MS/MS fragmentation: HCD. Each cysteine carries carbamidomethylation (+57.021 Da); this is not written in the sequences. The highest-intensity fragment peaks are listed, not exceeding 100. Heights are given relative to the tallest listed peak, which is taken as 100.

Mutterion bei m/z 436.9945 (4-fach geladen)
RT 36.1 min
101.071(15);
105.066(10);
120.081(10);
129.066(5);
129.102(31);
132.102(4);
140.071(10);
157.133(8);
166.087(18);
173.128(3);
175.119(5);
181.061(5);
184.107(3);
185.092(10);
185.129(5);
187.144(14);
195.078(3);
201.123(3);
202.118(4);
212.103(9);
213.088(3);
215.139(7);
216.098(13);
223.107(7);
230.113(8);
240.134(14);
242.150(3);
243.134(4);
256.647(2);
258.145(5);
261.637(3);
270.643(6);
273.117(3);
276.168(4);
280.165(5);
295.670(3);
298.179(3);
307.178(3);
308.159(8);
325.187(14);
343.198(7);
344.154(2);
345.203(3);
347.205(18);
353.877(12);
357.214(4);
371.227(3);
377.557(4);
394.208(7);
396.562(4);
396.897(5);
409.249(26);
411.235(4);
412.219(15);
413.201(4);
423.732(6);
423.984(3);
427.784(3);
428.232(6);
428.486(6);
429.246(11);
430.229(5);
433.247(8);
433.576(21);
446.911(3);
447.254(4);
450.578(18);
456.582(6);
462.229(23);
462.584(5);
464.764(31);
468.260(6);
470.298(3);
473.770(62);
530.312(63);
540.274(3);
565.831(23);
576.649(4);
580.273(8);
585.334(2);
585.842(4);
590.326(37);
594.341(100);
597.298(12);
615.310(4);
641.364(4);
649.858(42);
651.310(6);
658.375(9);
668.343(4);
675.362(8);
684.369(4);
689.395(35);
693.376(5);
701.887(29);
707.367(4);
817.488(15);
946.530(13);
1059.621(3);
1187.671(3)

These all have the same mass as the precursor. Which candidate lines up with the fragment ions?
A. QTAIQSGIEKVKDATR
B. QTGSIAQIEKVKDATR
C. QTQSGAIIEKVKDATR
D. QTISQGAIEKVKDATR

Option D.

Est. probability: 99%
Assigned peaks:
175.119 y1 +R
276.168 y2 +T
347.205 y3 +A
462.229 y4 +D
590.326 y5 +K
295.670 y5^2+
689.395 y6 +V
345.203 y6^2+
817.488 y7 +K
409.249 y7^2+
946.530 y8 +E
473.770 y8^2+
1059.621 y9 +I
530.312 y9^2+
353.877 y9^3+
565.831 y10^2+ +A
377.557 y10^3+
1187.671 y11 +G
594.341 y11^2+
396.562 y11^3+
658.375 y12^2+ +Q
701.887 y13^2+ +S
468.260 y13^3+
230.113 b2 +QT
343.198 b3 +I
430.229 b4 +S
615.310 b6 +QG
223.107 y4-NH3^2+
464.764 y8-H2O^2+
585.334 y11-H2O^2+
649.858 y12-NH3^2+
693.376 y13-NH3^2+
212.103 b2-H2O
213.088 b2-NH3
325.187 b3-H2O
412.219 b4-H2O
413.201 b4-NH3
540.274 b5-H2O
597.298 b6-H2O
668.343 b7-H2O
101.071 a1
202.118 a2
129.066 int(GA)
157.133 int(AI-CO)
173.128 int(IS-CO)
185.129 int(AI)
187.144 int(TI-CO)
201.123 int(IS)
215.139 int(TI)
216.098 int(SQ)
240.134 int(EK-H2O)
242.150 int(GAI)
243.134 int(IE)
258.145 int(EK)
273.117 int(SQG)
344.154 int(SQGA)
357.214 int(EKV)
371.227 int(IEK)
470.298 int(IEKV)
396.897 y11^3+ iso1